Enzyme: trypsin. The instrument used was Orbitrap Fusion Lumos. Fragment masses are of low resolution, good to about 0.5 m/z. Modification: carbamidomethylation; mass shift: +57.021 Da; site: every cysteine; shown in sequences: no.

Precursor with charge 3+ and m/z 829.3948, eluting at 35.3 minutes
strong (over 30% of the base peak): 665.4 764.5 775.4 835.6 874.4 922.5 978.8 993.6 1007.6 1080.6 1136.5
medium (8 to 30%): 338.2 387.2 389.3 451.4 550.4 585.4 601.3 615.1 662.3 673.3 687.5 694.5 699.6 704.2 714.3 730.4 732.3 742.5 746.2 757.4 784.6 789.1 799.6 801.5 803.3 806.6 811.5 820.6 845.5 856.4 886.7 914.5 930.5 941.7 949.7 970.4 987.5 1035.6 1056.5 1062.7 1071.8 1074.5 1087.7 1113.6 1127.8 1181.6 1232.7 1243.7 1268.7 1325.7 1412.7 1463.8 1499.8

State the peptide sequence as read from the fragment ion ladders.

Converting the precursor at m/z 829.3948 (3+) to neutral mass gives 2485.163 Da.

y series (read from the C-terminus; start 19.018, water plus a proton):
y2 338.2: +319.2 = a gap that could be R + Y
y3 451.4: +113.2 = L/I
y4 550.4: +99.0 = V
y5 665.4: +115.0 = D
y6 764.5: +99.1 = V
y7 835.6: +71.1 = A
y8 922.5: +86.9 = S
y9 993.6: +71.1 = A
y10 1080.6: +87.0 = S
y11 1181.6: +101.0 = T
y12 1268.7: +87.1 = S
y13 1325.7: +57.0 = G
y14 1412.7: +87.0 = S
y15 1499.8: +87.1 = S
What is left from the last y ion to MH+: 986.4 = a gap that this step does not resolve

From the N-terminus, the b series, with one proton (1.007) as its origin:
b(n) 387.2: +386.2 = a gap that this step does not resolve
b(n) 662.3: +275.1 = a gap that could be C(+57.02) + D, or F + K/Q, or K/Q + M(+15.99)
b(n) 775.4: +113.1 = L/I
b(n) 874.4: +99.0 = V
b(n) 987.5: +113.1 = L/I
b(n) 1074.5: +87.0 = S

So far the sequence reads [gap 386.2][gap 275.1]LVLSSGSTSASAVDVL[gap 319.2], with masses in place of the unread parts. Mass does not tell L from I, so L stands for either.

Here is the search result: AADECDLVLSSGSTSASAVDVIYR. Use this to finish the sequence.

AADE weighs 386.144, for the gap of 386.2.
C(cam)D weighs 275.058, for the gap of 275.1.
YR weighs 319.164, for the gap of 319.2.
Calculated mass 2485.164 Da; observed 2485.163 Da.

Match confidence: near certain
Fragment annotation:
338.2: y2
387.2: b4
451.4: y3
550.4: y4
662.3: b6
665.4: y5
704.2: b14^2
757.4: b7-H2O
764.5: y6
775.4: b7
835.6: y7
856.4: b8-H2O or y17^2
874.4: b8
922.5: y8
970.4: y19^2 or b9-NH3
987.5: b9
993.6: y9
1056.5: b10-H2O
1074.5: b10
1080.6: y10
1181.6: y11
1268.7: y12
1325.7: y13
1412.7: y14
1499.8: y15